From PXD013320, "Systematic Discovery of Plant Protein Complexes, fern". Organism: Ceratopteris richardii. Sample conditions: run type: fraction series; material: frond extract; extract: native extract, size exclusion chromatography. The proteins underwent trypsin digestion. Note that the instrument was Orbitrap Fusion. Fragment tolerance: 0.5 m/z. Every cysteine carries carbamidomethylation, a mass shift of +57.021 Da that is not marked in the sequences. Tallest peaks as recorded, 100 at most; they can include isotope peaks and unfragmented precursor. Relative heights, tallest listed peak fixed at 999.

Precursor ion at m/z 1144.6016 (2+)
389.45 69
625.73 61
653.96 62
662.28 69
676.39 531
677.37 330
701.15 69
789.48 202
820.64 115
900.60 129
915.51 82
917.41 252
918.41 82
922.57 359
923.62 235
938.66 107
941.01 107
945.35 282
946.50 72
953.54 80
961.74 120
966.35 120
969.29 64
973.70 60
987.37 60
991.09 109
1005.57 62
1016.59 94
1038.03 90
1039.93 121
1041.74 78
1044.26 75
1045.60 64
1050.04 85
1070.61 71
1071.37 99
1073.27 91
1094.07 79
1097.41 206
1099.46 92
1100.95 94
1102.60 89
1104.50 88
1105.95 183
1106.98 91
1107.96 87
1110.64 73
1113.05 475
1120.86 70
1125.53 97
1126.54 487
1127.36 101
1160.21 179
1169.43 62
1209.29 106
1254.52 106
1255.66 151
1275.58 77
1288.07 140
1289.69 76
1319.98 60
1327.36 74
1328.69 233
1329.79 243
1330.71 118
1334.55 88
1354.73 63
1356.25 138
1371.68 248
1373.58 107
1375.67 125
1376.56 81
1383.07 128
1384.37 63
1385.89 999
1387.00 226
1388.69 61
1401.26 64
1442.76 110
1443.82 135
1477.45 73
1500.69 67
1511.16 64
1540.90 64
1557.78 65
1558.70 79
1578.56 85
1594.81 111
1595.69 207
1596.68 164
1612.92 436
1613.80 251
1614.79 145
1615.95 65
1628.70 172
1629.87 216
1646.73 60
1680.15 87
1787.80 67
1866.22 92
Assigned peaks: 676.39 is y6, 1612.92 is b15, 917.41 is y8, 1613.80 is b15 iso1, 1371.68 is b13, 1329.79 is y12 iso1, 1328.69 is y12, 1629.87 is y15 iso1, 1595.69 is b15-17, 789.48 is y7, 1628.70 is y15, 1596.68 is b15-17 iso1, 1255.66 is b12-17, 900.60 is y8-17, 1594.81 is b15-18, 1442.76 is y13, 1254.52 is b12-18, 1016.59 is y9, 918.41 is y8 iso1, 1558.70 is y14 iso1, 1557.78 is y14, 1540.90 is y14-17, 1354.73 is b13-17
Top hit: ATLM[+15.9949]NIADNPTNVQLPGVYIK
Match confidence: fairly confident
Theoretical neutral mass: 2287.1882 Da; Bonds covered: 8 of 20; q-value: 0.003; Peptide ends: one end was not made by the enzyme; Residues whose order the peaks leave open: A1-I6, P10-N12, P16-K21